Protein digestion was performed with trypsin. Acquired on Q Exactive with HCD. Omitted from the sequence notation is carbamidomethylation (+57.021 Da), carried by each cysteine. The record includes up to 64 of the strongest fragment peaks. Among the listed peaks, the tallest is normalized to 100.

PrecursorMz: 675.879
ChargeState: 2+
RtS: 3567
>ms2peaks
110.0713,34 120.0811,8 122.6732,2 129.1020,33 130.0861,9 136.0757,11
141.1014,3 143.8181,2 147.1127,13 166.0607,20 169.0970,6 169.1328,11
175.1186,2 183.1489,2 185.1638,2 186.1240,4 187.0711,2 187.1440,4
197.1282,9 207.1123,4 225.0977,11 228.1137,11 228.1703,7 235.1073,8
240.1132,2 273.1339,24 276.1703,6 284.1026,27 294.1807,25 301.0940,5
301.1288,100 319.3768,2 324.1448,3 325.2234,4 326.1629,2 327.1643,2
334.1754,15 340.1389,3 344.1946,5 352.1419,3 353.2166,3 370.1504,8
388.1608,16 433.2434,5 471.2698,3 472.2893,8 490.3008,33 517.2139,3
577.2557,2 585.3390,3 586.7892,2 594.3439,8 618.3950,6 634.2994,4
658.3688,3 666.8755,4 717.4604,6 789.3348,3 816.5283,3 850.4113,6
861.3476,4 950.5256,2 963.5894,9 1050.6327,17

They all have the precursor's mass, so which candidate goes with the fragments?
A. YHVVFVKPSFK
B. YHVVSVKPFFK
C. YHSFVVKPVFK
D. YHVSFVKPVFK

C: YHSFVVKPVFK. b and y ions matched: 6 for A, 5 for B, 12 for C and 9 for D.

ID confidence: 0.99
Marked peaks: immonium H at 110.0713 | immonium F at 120.0811 | y1-H2O at 129.1020 | y1-NH3 at 130.0861 | immonium Y at 136.0757 | y1 at 147.1127 | int PV-CO at 169.1328 | int PV at 197.1282 | int SF-CO at 207.1123 | int HS at 225.0977 | int VK at 228.1703 | int SF at 235.1073 | a2 at 273.1339 | y2-H2O at 276.1703 | y2 at 294.1807 | b2 at 301.1288 | int VKP at 325.2234 | int SFV at 334.1754 | int PVF at 344.1946 | b3-H2O at 370.1504 | b3 at 388.1608 | int SFVV at 433.2434 | y4-H2O at 472.2893 | y4 at 490.3008 | b4-H2O at 517.2139 | y10-H2O^2+ at 585.3390 | y10^2+ at 594.3439 | y5 at 618.3950 | b5 at 634.2994 | prec-H2O^2+ at 666.8755 | y6 at 717.4604 | y7 at 816.5283 | y8 at 963.5894 | y9 at 1050.6327